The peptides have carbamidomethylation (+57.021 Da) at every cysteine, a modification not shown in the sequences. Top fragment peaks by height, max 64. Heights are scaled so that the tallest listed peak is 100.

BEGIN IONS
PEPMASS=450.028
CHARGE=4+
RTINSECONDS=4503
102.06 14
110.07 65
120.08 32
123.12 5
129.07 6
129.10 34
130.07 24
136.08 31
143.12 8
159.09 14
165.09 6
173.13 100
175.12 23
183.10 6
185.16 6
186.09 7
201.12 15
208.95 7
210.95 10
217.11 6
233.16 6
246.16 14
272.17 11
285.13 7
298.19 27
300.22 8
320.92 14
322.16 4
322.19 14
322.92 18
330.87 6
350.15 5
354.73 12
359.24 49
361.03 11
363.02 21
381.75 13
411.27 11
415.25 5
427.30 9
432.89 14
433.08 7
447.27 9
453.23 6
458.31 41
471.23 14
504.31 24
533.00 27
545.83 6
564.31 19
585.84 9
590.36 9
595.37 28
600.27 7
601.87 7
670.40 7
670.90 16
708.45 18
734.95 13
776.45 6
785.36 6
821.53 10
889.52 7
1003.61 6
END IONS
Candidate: SIKKGLYWLLHVIAR
Chance of being right: 99%
Modifications: none
Explained intensity: 59%
Backbone bonds with an ion: 12 of 14
From protein: ADP-ribosylation factor-like protein 13B (ARL13B, Q3SXY8)
Order not shown by the fragments: S1-I2, G5-L6
Peak labels:
a2 173.13
immonium H 110.07
y3 359.24
y4 458.31
immonium Y 136.08
y5 595.37
y13+++ 533.00
y5++ 298.19
y8++ 504.31
y1 175.12
y6 708.45
y11++ 670.90
b2 201.12
y2 246.16
immonium W 159.09
y12++ 734.95
y6++ 354.73
y7++ 411.27
y7 821.53
b11+++ 447.27
y9++ 585.84
internal IKKG 427.30
b11++ 670.40
b10++ 601.87
internal YW 350.15
internal YW-CO 322.16

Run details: Sample: Homo sapiens. Protein cleavage by trypsin. Fragmentation by HCD.